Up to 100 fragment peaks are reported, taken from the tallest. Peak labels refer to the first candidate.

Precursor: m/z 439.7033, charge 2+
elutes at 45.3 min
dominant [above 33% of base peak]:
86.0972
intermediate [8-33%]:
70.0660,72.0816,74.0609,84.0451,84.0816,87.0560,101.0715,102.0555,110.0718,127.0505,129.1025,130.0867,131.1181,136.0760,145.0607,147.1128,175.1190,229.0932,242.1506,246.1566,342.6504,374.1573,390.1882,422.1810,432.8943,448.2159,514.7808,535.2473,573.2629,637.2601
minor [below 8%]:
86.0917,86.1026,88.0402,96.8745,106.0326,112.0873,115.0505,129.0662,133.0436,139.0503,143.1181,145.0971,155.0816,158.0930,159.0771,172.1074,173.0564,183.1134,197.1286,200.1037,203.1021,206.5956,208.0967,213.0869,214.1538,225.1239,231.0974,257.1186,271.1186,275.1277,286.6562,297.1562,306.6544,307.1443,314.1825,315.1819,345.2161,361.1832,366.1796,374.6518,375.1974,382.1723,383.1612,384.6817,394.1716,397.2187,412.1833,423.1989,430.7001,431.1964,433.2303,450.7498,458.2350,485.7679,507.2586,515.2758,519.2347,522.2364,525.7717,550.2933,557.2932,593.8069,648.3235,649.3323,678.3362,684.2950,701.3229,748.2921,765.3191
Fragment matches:
- 84.0451: Imm-E-18
- 86.0972: Imm-L/I
- 88.0402: Imm-D
- 101.0715: Imm-Q
- 102.0555: Imm-E
- 112.0873: Imm-R-17
- 158.0930: y1-17
- 175.1190: y1
- 214.1538: a2
- 225.1239: b2-17
- 242.1506: b2
- 246.1566: y2
- 374.1573: y6-18^2
- 374.6518: y6-17^2
- 375.1974: y3
- 383.1612: y6^2
- 430.7001: p-18^2
- 431.1964: p-17^2
- 458.2350: y4-64
- 522.2364: y4
- 573.2629: y5-64
- 637.2601: y5
- 701.3229: y6-64
- 748.2921: y6-17
- 765.3191: y6
Candidate sequences:
1) LQDM(+15.99)EAR 90%
Modifications: oxidation on M4
Elemental formula: C34H59N11O14S
Matched intensity: 37%
Bond coverage: 6 of 6
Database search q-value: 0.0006
Stretches of unproven order: none

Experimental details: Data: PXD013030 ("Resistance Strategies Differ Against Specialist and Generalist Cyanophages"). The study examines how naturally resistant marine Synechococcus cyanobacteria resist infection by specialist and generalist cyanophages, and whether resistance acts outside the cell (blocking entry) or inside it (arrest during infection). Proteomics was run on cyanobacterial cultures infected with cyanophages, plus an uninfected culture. Sample details: organism: Synechococcus; treatment: cyanophage infection. Proteins were subjected to digestion with trypsin. The peptide ions were fragmented by HCD; the mass spectrometer was Q Exactive.